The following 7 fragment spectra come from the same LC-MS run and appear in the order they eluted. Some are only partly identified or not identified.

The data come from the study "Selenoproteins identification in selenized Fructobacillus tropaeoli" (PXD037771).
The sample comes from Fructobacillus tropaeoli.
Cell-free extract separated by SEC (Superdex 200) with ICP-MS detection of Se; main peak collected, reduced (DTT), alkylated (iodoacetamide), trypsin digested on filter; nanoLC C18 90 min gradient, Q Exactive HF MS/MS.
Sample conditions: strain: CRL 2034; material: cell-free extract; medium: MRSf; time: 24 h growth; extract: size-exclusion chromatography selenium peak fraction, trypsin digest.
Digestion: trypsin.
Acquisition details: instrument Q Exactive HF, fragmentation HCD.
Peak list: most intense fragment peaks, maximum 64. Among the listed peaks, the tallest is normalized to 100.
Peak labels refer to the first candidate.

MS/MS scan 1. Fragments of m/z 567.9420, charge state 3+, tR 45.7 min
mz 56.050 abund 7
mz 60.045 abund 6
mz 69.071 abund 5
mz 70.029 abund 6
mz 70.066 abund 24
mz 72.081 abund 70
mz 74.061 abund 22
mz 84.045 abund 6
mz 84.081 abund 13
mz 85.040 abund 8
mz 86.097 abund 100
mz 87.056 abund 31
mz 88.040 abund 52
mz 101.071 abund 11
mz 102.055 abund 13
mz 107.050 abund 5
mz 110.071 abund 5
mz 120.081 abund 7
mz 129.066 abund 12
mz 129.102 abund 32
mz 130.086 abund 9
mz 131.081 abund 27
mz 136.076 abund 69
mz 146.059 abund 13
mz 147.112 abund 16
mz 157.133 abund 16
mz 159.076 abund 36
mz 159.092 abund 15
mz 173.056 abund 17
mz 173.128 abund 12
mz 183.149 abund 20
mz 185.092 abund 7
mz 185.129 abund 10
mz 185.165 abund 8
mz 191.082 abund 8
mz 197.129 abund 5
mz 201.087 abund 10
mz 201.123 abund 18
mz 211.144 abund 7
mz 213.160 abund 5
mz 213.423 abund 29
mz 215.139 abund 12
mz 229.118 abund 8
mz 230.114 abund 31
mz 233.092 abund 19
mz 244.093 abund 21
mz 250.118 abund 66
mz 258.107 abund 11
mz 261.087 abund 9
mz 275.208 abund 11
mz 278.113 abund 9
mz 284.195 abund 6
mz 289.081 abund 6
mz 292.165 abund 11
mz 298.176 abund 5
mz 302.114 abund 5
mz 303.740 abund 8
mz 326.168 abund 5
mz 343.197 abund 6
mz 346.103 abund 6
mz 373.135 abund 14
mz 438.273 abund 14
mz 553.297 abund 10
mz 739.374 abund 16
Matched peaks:
mz,ion
147.112,y1
74.061,y1++
275.208,y2
438.273,y3
553.297,y4
739.374,y5
278.113,b2
129.102,y1-H2O
130.086,y1-NH3
261.087,b2-NH3
87.056,a1
250.118,a2
101.071,GA-CO internal
129.066,GA internal
173.056,DG internal
173.128,TV-CO internal
197.129,IT-H2O internal
201.087,AE internal
201.123,TV internal
215.139,IT internal
244.093,DGA internal
258.107,GAE internal
292.165,YK internal
302.114,WD internal
373.135,DGAE internal
72.081,immonium V
84.045,immonium E-H2O
84.081,immonium K-NH3
86.097,immonium L/I
88.040,immonium D
102.055,immonium E
136.076,immonium Y
159.092,immonium W
Candidates, best first: {"NYDGAEITVWDYKK": "90%"}
Molecular formula: C78H112N18O25 | Mass error: -0.3 ppm | Neutral mass: 1700.804 Da | Order not fixed by the main ion series: N1-Y2, D3-V9

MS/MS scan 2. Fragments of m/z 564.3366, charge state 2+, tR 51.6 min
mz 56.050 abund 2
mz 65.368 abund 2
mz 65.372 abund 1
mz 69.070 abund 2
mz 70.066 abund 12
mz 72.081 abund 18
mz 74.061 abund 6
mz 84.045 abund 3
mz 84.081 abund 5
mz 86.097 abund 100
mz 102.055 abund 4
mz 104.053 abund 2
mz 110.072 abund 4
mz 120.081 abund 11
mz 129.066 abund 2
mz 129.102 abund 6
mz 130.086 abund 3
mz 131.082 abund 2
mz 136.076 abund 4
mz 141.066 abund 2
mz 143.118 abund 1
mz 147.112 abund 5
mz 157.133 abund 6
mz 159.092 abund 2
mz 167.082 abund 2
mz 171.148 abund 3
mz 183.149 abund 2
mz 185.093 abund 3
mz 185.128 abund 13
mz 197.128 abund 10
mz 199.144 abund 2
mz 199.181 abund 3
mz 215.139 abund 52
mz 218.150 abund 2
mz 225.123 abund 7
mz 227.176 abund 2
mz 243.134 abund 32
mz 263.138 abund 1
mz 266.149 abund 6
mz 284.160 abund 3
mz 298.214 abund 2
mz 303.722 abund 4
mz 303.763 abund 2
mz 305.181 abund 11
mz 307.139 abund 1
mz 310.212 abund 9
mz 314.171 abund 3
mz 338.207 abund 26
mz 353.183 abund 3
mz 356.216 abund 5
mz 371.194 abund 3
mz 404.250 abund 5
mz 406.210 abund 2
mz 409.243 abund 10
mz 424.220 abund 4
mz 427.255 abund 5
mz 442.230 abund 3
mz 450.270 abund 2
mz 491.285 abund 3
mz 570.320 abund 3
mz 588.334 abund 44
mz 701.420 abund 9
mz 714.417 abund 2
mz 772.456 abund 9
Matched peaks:
mz,ion
147.112,y1
218.150,y2
305.181,y3
404.250,y4
491.285,y5
588.334,y6
701.420,y7
772.456,y8
243.134,b2
356.216,b3
427.255,b4
129.102,y1-H2O
130.086,y1-NH3
570.320,y6-H2O
225.123,b2-H2O
338.207,b3-H2O
409.243,b4-H2O
102.055,a1
215.139,a2
157.133,IA-CO internal
167.082,PS-H2O internal
185.093,PS internal
185.128,IA internal
199.181,LI-CO internal
227.176,LI internal
266.149,PSV-H2O internal
284.160,PSV internal
298.214,LIA internal
371.194,PSVS internal
442.230,PSVSA internal
70.066,immonium P
72.081,immonium V
84.045,immonium E-H2O
84.081,immonium K-NH3
86.097,immonium L/I
Candidates, best first: {"ELIALPSVSAK": "99%"}
Molecular formula: C51H90N12O16 | Mass error: -1.0 ppm | Neutral mass: 1126.659 Da | Order not fixed by the main ion series: E1-L2

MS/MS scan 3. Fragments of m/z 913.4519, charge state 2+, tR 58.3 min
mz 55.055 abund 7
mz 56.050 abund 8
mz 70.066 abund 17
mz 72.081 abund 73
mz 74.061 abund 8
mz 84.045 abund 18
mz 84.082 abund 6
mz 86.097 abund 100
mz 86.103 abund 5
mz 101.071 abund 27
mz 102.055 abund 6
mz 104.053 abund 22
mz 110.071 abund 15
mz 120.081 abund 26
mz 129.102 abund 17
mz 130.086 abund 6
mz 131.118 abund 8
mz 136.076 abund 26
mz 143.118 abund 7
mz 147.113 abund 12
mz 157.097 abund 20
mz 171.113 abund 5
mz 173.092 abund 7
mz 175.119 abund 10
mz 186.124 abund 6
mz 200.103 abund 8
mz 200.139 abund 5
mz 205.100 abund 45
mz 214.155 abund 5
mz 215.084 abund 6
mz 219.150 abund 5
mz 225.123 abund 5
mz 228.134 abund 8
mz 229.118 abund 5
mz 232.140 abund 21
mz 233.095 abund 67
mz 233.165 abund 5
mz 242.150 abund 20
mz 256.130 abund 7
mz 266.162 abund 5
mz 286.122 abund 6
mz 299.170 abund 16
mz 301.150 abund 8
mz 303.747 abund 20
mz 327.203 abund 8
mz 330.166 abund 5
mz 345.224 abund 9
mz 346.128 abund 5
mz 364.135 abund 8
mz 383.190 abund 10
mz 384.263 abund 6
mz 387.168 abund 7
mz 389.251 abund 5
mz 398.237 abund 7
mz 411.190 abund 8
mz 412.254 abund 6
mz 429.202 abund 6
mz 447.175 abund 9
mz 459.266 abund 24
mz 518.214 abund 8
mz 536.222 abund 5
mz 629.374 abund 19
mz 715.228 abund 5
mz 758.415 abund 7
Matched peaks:
mz,ion
175.119,y1
232.140,y2
345.224,y3
459.266,y4
629.374,y6
758.415,y7
233.095,b2
364.135,b3
536.222,b5
215.084,b2-H2O
346.128,b3-H2O
447.175,b4-H2O
518.214,b5-H2O
74.061,a1
205.100,a2
143.118,GI-CO internal
171.113,GI internal
173.092,TA internal
200.103,AQ internal
200.139,IN-CO internal
214.155,QL-CO internal
228.134,IN internal
242.150,QL internal
301.150,TAQ internal
398.237,GINL internal
84.045,immonium E-H2O
86.097,immonium L/I
101.071,immonium Q
102.055,immonium E
104.053,immonium M
136.076,immonium Y
Candidates, best first: {"TMMTAQQLYEGINLGR": "99%"}
Molecular formula: C77H128N22O25S2 | Mass error: +1.6 ppm | Neutral mass: 1824.889 Da | Order not fixed by the main ion series: T1-M2, T4-A5, Q6-Y9, G11-I12

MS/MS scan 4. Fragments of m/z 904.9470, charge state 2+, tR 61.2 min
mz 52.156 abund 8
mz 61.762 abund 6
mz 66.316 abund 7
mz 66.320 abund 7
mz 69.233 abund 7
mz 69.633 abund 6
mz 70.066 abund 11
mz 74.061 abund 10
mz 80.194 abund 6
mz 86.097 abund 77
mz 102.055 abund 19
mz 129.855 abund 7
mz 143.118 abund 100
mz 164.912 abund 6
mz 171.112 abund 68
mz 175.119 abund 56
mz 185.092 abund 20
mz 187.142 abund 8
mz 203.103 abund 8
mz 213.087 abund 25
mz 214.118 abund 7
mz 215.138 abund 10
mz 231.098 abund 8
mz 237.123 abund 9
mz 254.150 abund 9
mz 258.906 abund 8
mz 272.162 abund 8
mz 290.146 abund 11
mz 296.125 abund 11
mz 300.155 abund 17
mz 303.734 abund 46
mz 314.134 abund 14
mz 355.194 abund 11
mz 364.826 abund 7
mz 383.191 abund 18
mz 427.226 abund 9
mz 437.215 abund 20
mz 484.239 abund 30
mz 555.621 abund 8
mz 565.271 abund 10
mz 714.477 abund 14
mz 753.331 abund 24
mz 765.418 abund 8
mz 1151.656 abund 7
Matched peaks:
mz,ion
175.119,y1
290.146,y2
437.215,y3
565.271,y4
753.331,y6
171.112,b2
300.155,b3
383.191,b4-H2O
484.239,b5-H2O
143.118,a2
272.162,a3
185.092,TT-H2O internal
187.142,TL-CO internal
203.103,TT internal
213.087,ET-H2O internal
214.118,NV internal
215.138,TL internal
231.098,ET internal
74.061,immonium T
86.097,immonium L/I
102.055,immonium E
Candidates, best first: {"GIETTLNVVEGMQFDR": "90%"}
Molecular formula: C77H125N21O27S | Mass error: +1.1 ppm | Neutral mass: 1807.879 Da | Order not fixed by the main ion series: G1-I2, T4-E10, G11-M12

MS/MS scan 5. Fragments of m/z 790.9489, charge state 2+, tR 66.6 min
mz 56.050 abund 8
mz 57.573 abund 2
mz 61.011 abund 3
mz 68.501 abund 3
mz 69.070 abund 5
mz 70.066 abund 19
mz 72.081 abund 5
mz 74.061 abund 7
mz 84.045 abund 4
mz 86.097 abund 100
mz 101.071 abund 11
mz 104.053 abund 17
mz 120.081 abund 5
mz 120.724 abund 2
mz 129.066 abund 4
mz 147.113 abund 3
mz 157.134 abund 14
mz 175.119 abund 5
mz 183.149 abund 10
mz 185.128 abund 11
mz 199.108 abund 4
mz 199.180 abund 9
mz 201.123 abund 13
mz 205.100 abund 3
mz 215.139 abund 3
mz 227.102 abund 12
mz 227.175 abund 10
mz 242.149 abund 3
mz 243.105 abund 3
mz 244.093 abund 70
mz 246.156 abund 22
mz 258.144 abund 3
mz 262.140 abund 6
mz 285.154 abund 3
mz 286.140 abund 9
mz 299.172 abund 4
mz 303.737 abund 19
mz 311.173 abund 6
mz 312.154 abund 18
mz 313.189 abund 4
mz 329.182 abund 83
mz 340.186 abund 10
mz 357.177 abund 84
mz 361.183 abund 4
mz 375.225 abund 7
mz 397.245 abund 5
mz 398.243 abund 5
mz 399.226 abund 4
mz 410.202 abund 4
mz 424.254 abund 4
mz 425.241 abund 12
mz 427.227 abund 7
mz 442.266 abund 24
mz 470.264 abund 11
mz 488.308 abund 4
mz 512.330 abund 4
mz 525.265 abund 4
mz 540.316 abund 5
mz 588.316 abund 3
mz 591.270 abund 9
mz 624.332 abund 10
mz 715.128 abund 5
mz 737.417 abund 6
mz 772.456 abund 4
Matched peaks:
mz,ion
147.113,y1
262.140,y2
375.225,y3
488.308,y4
772.456,y7
129.066,b2
244.093,b3
357.177,b4
470.264,b5
101.071,a2
329.182,a4
442.266,a5
199.108,PE-CO internal
199.180,II-CO internal
227.102,PE internal
227.175,II internal
285.154,GQV internal
286.140,GDI internal
299.172,IGQ internal
340.186,IPE internal
398.243,IGQV internal
399.226,GDII internal
525.265,PEIGQ internal
624.332,PEIGQV internal
70.066,immonium P
72.081,immonium V
84.045,immonium E-H2O
86.097,immonium L/I
Candidates, best first: {"AGDIIPEIGQVILDK": "99%"}
Molecular formula: C71H121N17O23 | Mass error: +0.7 ppm | Neutral mass: 1579.883 Da | Order not fixed by the main ion series: A1-G2, P6-I8, G9-V11
Probably mixed in: AIQNITSFDNTMIDTITEDAR (3+), giving y1 175.119, b2 185.128, y2 246.156, b3 313.189, y3 361.183, b4 427.227, b5 540.316, y5 591.270

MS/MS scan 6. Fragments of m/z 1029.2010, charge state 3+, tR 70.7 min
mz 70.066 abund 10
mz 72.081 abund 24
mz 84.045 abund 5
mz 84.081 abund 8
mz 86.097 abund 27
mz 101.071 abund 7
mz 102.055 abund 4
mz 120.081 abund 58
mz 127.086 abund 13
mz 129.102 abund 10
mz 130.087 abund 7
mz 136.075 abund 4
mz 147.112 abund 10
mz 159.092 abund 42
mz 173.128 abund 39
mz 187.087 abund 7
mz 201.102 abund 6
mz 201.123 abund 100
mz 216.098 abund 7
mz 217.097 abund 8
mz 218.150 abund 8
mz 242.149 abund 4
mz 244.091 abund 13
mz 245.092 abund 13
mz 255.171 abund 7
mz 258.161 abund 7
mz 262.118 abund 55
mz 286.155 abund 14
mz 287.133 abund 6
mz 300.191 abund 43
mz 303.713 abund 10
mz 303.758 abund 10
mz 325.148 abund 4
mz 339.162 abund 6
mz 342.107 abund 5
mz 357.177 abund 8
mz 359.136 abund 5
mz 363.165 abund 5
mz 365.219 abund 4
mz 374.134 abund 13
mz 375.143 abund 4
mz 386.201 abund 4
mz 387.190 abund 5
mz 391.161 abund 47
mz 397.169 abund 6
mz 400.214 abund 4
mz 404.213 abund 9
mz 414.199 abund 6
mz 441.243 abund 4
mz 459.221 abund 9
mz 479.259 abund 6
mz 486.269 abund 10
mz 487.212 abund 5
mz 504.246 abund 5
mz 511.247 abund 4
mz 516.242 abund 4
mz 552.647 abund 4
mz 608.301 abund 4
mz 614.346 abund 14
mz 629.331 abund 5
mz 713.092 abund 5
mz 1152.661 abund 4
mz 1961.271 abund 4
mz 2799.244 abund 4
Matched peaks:
mz,ion
147.112,y1
404.213,y3
614.346,y5
262.118,b2
391.161,b3
504.246,b4
129.102,y1-H2O
130.087,y1-NH3
386.201,y3-H2O
387.190,y3-NH3
245.092,b2-NH3
374.134,b3-NH3
363.165,a3
287.133,SQA internal
357.177,NEL internal
414.199,NELG internal
70.066,immonium P
72.081,immonium V
84.045,immonium E-H2O
84.081,immonium K-NH3
86.097,immonium L/I
101.071,immonium Q
102.055,immonium E
120.081,immonium F
136.075,immonium Y
Candidates, best first: {"FNELGLSQAILQSIEAHGYVEATPIQEK": "60%", "something else": "40%"}
Neutral mass: 3084.581 Da

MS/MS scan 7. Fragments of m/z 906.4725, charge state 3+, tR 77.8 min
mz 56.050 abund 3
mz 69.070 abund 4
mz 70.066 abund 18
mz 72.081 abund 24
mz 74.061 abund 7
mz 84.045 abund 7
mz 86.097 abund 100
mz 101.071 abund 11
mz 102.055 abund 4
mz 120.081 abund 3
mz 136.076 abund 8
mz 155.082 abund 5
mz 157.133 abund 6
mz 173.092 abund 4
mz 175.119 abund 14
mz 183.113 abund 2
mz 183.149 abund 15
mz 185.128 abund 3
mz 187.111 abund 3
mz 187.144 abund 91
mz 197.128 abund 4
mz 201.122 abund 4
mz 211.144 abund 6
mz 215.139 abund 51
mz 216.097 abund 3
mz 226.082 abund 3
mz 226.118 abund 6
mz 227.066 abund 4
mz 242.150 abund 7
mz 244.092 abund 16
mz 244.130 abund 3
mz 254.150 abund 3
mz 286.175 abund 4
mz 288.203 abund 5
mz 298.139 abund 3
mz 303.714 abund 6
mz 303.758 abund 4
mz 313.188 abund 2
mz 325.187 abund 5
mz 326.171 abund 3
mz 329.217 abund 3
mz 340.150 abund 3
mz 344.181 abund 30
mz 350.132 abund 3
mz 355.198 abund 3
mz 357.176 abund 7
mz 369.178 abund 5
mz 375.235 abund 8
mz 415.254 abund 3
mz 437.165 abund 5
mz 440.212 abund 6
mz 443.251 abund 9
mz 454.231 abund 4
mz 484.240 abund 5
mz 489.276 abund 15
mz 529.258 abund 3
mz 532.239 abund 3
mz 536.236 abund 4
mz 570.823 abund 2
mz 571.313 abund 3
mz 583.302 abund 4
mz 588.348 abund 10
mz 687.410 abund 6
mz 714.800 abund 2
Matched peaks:
mz,ion
175.119,y1
288.203,y2
375.235,y3
489.276,y4
588.348,y5
687.410,y6
570.823,y10++
215.139,b2
344.181,b3
443.251,b4
197.128,b2-H2O
326.171,b3-H2O
583.302,b6-H2O
74.061,a1
187.144,a2
415.254,a4
155.082,AT-H2O internal
157.133,AI-CO internal
173.092,AT internal
183.113,SI-H2O internal
183.149,PI-CO internal
185.128,AI internal
201.122,SI internal
211.144,PI internal
216.097,QD-CO internal
226.118,ATA-H2O internal
242.150,IQ internal
244.092,QD internal
244.130,ATA internal
286.175,TAI internal
313.188,AIQ internal
325.187,PIN internal
350.132,AYD internal
357.176,IQD internal
437.165,SAYD internal
440.212,DPIN internal
454.231,IQDP internal
70.066,immonium P
72.081,immonium V
84.045,immonium E-H2O
86.097,immonium L/I
101.071,immonium Q
102.055,immonium E
136.076,immonium Y
Candidates, best first: {"TIEVSAYDVATAIQDPINEVVNSIR": "90%"}
Molecular formula: C118H193N31O42 | Mass error: +1.4 ppm | Neutral mass: 2716.396 Da | Order not fixed by the main ion series: T1-I2, S5-D15, P16-E19